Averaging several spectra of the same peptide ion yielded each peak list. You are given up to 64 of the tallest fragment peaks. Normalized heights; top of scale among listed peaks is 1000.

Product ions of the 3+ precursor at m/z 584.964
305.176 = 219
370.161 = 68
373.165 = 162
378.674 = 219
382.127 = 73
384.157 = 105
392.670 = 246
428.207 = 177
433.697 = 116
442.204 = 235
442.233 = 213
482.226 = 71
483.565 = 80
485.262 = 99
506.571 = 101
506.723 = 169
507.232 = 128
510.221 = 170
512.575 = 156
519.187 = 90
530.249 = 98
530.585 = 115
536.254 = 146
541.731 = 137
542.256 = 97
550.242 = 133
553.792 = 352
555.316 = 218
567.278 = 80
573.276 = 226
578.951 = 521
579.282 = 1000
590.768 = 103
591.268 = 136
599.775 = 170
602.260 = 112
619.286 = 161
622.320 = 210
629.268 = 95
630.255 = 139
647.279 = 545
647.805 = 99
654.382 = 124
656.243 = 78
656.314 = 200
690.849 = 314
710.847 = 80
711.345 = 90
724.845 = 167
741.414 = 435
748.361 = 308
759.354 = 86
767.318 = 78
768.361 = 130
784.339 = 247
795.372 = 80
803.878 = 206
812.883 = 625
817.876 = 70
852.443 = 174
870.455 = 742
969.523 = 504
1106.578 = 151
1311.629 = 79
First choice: KEDHHHVESVLHSAK
ID confidence: 0.99
PTMs: none; Backbone bonds with an ion: 14 of 14
Assigned peaks:
305.176 = 219 "y3"
370.161 = 68 "n/a"
373.165 = 162 "b3"
378.674 = 219 "n/a"
382.127 = 73 "internal EDH"
384.157 = 105 "b6-NH3++"
392.670 = 246 "b6++"
428.207 = 177 "n/a"
433.697 = 116 "b7-NH3++"
442.204 = 235 "b7++"
442.233 = 213 "y4"
482.226 = 71 "a4"
483.565 = 80 "n/a"
485.262 = 99 "y9++"
506.571 = 101 "n/a"
506.723 = 169 "b8++"
507.232 = 128 "b8++ iso1"
510.221 = 170 "b4"
512.575 = 156 "n/a"
519.187 = 90 "internal EDHH"
530.249 = 98 "n/a"
530.585 = 115 "n/a"
536.254 = 146 "n/a"
541.731 = 137 "b9-NH3++"
542.256 = 97 "y14+++"
550.242 = 133 "b9++"
553.792 = 352 "y10++"
555.316 = 218 "y5"
567.278 = 80 "n/a"
573.276 = 226 "n/a"
578.951 = 521 "precursor-H2O+++"
579.282 = 1000 "precursor-NH3+++"
590.768 = 103 "b10-H2O++"
591.268 = 136 "b10-NH3++"
599.775 = 170 "b10++"
602.260 = 112 "n/a"
619.286 = 161 "a5"
622.320 = 210 "y11++"
629.268 = 95 "b5-H2O"
630.255 = 139 "b5-NH3"
647.279 = 545 "b5"
647.805 = 99 "b11-NH3++"
654.382 = 124 "y6"
656.243 = 78 "n/a"
656.314 = 200 "b11++"
690.849 = 314 "y12++"
710.847 = 80 "n/a"
711.345 = 90 "n/a"
724.845 = 167 "b12++"
741.414 = 435 "y7"
748.361 = 308 "y13++"
759.354 = 86 "b13-H2O++"
767.318 = 78 "b6-NH3"
768.361 = 130 "b13++"
784.339 = 247 "b6"
795.372 = 80 "b14-NH3++"
803.878 = 206 "b14++"
812.883 = 625 "y14++"
817.876 = 70 "n/a"
852.443 = 174 "y8-H2O"
870.455 = 742 "y8"
969.523 = 504 "y9"
1106.578 = 151 "y10"
1311.629 = 79 "b11"

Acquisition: Sample source (organism): Zea mays. Fragmented by CID.